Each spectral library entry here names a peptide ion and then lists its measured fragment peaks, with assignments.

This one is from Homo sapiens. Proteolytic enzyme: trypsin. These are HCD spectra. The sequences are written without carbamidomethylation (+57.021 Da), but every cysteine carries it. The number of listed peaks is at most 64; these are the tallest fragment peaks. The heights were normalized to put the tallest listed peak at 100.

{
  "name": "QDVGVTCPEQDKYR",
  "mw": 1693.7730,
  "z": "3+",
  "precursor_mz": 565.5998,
  "moz": [101.072,110.072,119.082,129.103,133.043,136.076,157.098,160.043,175.119,178.053,180.049,183.150,203.870,210.026,216.098,226.083,227.066,244.093,247.144,249.988,258.146,262.086,275.139,292.166,298.140,302.208,315.998,326.135,326.173,338.183,353.973,382.174,383.158,419.761,454.233,466.279,468.234,481.242,483.809,513.351,529.260,539.736,548.249,559.595,581.304,582.290,595.358,598.774,628.378,648.305,676.819,709.363,710.422,726.351,741.463,742.323,783.870,821.493,838.417,838.516,935.460,1095.488,1196.532,1197.543],
  "rel_int": [3,2,7,95,6,8,3,2,4,55,3,3,7,4,2,5,3,5,9,2,2,7,6,27,3,4,3,4,2,2,2,2,6,34,3,4,18,3,7,14,2,4,7,10,4,2,3,13,7,3,15,5,7,5,5,3,3,2,3,100,35,2,2,3],
  "annotation": ["a1","","","","C(cam) immonium","Y immonium","","","y1","","","","","","a2","b2-H2O","b2-NH3","b2","","","internal GVT","","","","","","","b3-NH3","","y2","","b4-H2O","b4-NH3","","","y3","y7++","b5-H2O","","","","y8-NH3++","y8++","prec-H2O+++","y4","b6-H2O","","y9++","","y10++","y11++","y5","","y12++","","b7-H2O","y13++","","","","y7","y8","y9","y9 isotope"]
}
Match probability: 99%

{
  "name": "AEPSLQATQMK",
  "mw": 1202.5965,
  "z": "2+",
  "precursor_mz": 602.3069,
  "moz": [101.072,102.056,104.054,115.967,117.142,119.407,129.103,140.311,147.113,150.515,150.522,155.082,157.098,173.092,175.119,178.054,185.092,186.124,201.087,210.026,214.119,215.140,226.020,227.941,242.151,243.108,244.130,261.156,268.952,278.154,280.165,299.313,302.208,340.125,342.178,349.183,372.124,372.188,375.050,389.216,391.043,437.161,462.682,477.243,493.754,502.266,507.263,511.067,544.026,546.297,576.312,578.299,585.302,592.812,629.225,705.353,819.441,833.410,906.473,949.322,974.418,1003.523,1143.280,1163.271],
  "rel_int": [7,7,12,7,6,7,13,6,10,13,12,8,12,29,8,24,22,10,12,14,14,7,10,6,6,8,8,19,7,9,8,7,25,6,13,13,11,15,14,22,13,7,7,17,8,100,10,23,8,7,21,24,24,12,11,24,24,12,24,8,9,42,8,8],
  "annotation": ["Q immonium","E immonium","M immonium","","","","y1-H2O","","y1","","","","","a2","","","","","b2","","","","","","","","","","","y2","","","","","","","","","","","","","","","y9-NH3++","y9++","y4","","","","","y5","","","","","y7","","y8","","","y9","",""]
}
Match probability: 99%

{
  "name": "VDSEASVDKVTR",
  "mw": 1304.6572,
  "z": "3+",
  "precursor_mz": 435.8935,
  "moz": [102.055,104.053,110.072,120.081,129.103,130.086,136.076,143.118,147.113,153.066,159.113,169.097,170.093,173.092,175.119,178.053,185.165,187.108,201.087,203.690,204.134,215.103,217.082,218.096,229.064,235.144,246.090,249.123,299.069,300.192,302.210,306.159,314.098,328.132,341.195,346.677,375.145,382.197,384.154,395.198,401.870,413.670,419.204,425.205,438.251,438.738,456.220,488.273,522.783,531.789,544.288,546.289,555.290,591.318,594.796,603.802,618.356,638.323,692.346,717.424,763.386,804.458,875.499,876.476],
  "rel_int": [17,23,37,52,59,17,100,15,31,25,42,20,88,15,44,22,20,57,15,32,24,24,22,54,17,19,18,55,37,15,21,22,15,18,37,28,19,52,30,15,36,34,18,27,30,71,16,45,20,78,15,41,33,17,17,46,23,16,45,17,61,32,31,40],
  "annotation": ["E immonium","","","","","","","","","","","","","","y1","","","a2","","","","b2","","","","","","","","","","","","","","","","","","","","","","","y8++","","","","","","","y10++","","","y11-H2O++","y11++","y5","","","y6","","y7","y8",""]
}
Match probability: 99%